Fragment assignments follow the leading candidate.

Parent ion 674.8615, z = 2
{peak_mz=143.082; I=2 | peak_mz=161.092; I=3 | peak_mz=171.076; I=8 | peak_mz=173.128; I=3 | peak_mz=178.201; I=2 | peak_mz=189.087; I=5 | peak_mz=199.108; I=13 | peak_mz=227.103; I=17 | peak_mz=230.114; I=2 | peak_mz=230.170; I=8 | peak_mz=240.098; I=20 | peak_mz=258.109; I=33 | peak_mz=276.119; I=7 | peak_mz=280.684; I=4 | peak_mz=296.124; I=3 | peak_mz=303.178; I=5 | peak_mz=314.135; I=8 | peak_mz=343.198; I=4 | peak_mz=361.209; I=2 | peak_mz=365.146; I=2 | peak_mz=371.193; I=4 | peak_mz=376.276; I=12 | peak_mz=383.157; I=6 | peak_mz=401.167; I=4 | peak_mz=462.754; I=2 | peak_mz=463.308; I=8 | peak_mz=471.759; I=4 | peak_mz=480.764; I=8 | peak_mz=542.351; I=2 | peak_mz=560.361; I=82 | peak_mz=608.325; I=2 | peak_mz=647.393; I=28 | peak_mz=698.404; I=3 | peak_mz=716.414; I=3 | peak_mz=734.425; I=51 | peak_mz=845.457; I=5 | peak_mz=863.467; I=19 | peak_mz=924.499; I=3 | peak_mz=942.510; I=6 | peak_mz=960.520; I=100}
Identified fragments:
m/z 161.092: a2+
m/z 171.076: b2-H2O+
m/z 189.087: b2+
m/z 199.108: internal PE-CO
m/z 227.103: internal PE
m/z 230.170: tag ion
m/z 258.109: b3-H2O+
m/z 276.119: b3+
m/z 296.124: internal PES-H2O
m/z 314.135: internal PES
m/z 371.193: b4-H2O+
m/z 376.276: y1+
m/z 401.167: internal PESS
m/z 463.308: y2+
m/z 471.759: y7-H2O++
m/z 480.764: y7++
m/z 542.351: y3-H2O+
m/z 560.361: y3+
m/z 647.393: y4+
m/z 716.414: y5-H2O+
m/z 734.425: y5+
m/z 845.457: y6-H2O+
m/z 863.467: y6+
m/z 942.510: y7-H2O+
m/z 960.520: y7+
Sequence: TSSLPESSPSK(tmt)
Confidence in the match: secure
Could also be: nothing close
Modifications: a TMT 6/10/11-plex tag on K11
Molecular formula: C54[13C]4H98N13[15N]O22
Monoisotopic mass: 1347.7085 Da
Matched intensity: 88%
Bonds covered: 9 of 10
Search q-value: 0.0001
Protein: LIM domain and actin-binding protein 1 (Lima1, Q9ERG0)
Residues: 365-375
Taxon: Mus musculus
Order not shown by the fragments: T1-S2

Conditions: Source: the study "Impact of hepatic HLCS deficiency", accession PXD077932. Organism of origin: Mus musculus. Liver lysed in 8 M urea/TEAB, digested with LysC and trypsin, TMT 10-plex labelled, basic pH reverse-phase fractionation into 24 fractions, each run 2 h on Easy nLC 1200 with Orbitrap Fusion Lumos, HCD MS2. Recorded for this sample: run type: fraction series; material: liver; genotype: Hlcs floxed; time: 24 h fasted; tmt mix: eGFP-injected control and iCre-injected Hlcs liver knockout; fraction: 4. Cleavage enzyme: trypsin. Instrument: Orbitrap Fusion Lumos (fragmentation by HCD).